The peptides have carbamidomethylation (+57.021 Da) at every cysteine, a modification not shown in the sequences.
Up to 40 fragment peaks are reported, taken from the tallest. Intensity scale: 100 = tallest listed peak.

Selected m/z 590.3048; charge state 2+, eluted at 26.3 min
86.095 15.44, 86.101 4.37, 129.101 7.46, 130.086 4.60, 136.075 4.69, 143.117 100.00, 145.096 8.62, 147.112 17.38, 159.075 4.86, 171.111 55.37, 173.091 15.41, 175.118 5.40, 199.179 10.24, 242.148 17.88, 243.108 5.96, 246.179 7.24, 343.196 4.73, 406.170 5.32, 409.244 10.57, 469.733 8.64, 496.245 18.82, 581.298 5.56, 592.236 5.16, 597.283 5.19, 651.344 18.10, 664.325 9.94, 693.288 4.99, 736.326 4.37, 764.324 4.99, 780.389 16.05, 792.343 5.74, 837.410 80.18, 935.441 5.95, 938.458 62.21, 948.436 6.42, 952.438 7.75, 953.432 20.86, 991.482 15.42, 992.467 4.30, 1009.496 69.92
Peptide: GIATGENQYVK
Match confidence: confident, 99%
Chemical formula: C51H82N14O18
Calculated mass: 1178.5932 Da
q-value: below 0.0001
Species: Toxoplasma gondii
Precursor neutral mass: 1178.595 Da
Order not fixed by the main ion series: G1-I2, N7-Q8
Matched peaks:
86.095 15.44 <imm L/I>, 86.101 4.37 <?>, 129.101 7.46 <y1-H2O>, 130.086 4.60 <y1-NH3>, 136.075 4.69 <imm Y>, 143.117 100.00 <a2>, 145.096 8.62 <internal-AT-CO>, 147.112 17.38 <y1>, 159.075 4.86 <internal-TG>, 171.111 55.37 <b2>, 173.091 15.41 <internal-AT>, 175.118 5.40 <?>, 199.179 10.24 <?>, 242.148 17.88 <b3>, 243.108 5.96 <internal-NQ>, 246.179 7.24 <y2>, 343.196 4.73 <b4>, 406.170 5.32 <internal-NQY>, 409.244 10.57 <y3>, 469.733 8.64 <y8 2+>, 496.245 18.82 <y9-H2O 2+>, 581.298 5.56 <precursor-H2O 2+>, 592.236 5.16 <?>, 597.283 5.19 <?>, 651.344 18.10 <y5>, 664.325 9.94 <?>, 693.288 4.99 <?>, 736.326 4.37 <?>, 764.324 4.99 <?>, 780.389 16.05 <y6>, 792.343 5.74 <?>, 837.410 80.18 <y7>, 935.441 5.95 <?>, 938.458 62.21 <y8>, 948.436 6.42 <?>, 952.438 7.75 <?>, 953.432 20.86 <?>, 991.482 15.42 <y9-H2O>, 992.467 4.30 <y9-NH3>, 1009.496 69.92 <y9>

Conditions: Taxonomy: Toxoplasma gondii ME49. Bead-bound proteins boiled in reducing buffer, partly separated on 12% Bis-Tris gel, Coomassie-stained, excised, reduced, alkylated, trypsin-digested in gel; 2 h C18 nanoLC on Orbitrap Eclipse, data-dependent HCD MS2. Proteins were cut into peptides with trypsin. Instrument: Orbitrap Eclipse.